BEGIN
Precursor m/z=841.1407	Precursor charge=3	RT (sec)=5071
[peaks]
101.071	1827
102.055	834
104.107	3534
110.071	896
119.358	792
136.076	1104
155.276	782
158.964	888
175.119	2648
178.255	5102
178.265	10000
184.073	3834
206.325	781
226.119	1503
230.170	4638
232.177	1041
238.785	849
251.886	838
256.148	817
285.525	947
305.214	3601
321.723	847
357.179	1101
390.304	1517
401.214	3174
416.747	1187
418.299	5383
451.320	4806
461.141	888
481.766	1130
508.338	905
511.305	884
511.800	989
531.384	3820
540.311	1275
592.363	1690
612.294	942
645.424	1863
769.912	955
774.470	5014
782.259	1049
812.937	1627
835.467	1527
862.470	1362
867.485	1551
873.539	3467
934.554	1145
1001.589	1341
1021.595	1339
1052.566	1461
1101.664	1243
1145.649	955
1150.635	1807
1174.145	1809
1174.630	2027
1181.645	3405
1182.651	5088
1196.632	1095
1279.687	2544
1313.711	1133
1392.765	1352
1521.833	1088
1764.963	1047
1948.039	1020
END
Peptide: [TMTpro]-LLNEVQQLEESTK[TMTpro]PER, probability 0.99
Elemental formula: C97[13C]14H187N25[15N]4O36 | Monoisotopic mass: 2520.4045 Da | Precursor error: -1.7 ppm | Backbone bonds with an ion: 13 of 15 | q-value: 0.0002 | From protein: DNA repair protein XRCC4 (Xrcc4, Q924T3) | Position in protein: 197-212 | Organism: Mus musculus | Measured neutral mass: 2520.400 Da | Order not shown by the fragments: T12-K13, P14-E15
Annotated peaks:
b1: 418.30
b4: 774.47
b2: 531.38
tag ion: 305.21
b5: 873.54
y3: 401.21
y1: 175.12
y8: 1279.69
b3: 645.42
Q immonium: 101.07
b15(2+): 1174.15
y7: 1150.64
precursor-NH3(3+): 835.47
a1: 390.30
y15(2+): 1052.57
y9: 1392.77
b6: 1001.59
y6: 1021.60
y5: 934.55
int. LNE: 357.18
y6(2+): 511.31
E immonium: 102.06

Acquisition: Sample from Mus musculus. Recorded for this sample: material: heart. The proteins were cleaved with trypsin. Fragment spectra were generated by HCD and measured on Orbitrap Fusion Lumos.